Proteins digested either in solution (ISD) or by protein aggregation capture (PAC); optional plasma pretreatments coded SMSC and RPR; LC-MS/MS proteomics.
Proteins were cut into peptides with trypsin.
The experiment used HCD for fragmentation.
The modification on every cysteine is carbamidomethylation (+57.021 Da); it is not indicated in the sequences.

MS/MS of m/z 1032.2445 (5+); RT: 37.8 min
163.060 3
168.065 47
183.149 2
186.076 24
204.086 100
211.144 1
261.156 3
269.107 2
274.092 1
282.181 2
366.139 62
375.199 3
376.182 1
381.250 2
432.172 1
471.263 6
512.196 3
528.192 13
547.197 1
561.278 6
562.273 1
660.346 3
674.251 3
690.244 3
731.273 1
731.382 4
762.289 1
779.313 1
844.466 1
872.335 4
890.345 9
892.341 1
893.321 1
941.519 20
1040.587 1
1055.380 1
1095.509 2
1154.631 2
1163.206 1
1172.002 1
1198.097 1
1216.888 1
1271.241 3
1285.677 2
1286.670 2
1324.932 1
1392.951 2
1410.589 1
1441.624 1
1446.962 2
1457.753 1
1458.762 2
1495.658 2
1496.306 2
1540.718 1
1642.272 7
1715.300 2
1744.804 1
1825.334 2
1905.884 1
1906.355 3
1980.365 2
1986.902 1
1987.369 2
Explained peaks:
261.156 → y3
375.199 → y4
561.278 → y5
660.346 → y6
731.382 → y7
844.466 → y8
941.519 → y9
471.263 → y9²⁺
1040.587 → y10
1154.631 → y11
1285.677 → y12
1457.753 → y14
269.107 → b2
432.172 → b3
547.197 → b4
762.289 → b6
890.345 → b7
1410.589 → b11
872.335 → b7-H2O
168.065 → oxonium HexNAc-2H2O
186.076 → oxonium HexNAc-H2O
204.086 → oxonium HexNAc
366.139 → oxonium HexHexNAc
512.196 → oxonium HexHexNAcFuc
528.192 → oxonium Hex2HexNAc
1216.888 → Y3³⁺
1324.932 → Y5³⁺
1540.718 → Y0²⁺
1642.272 → Y1²⁺
1715.300 → Y1+Fuc²⁺
183.149 → internal-PI-CO
211.144 → internal-PI
282.181 → internal-PIA
381.250 → internal-VPIA
1286.670 → y12 isotope
1458.762 → y14 isotope
Proposed peptide: MHYDQSQPPYYNVTAMNVPIAVWNGGK carrying about 2077 Da of N-glycan of unsettled composition (strong, 90%)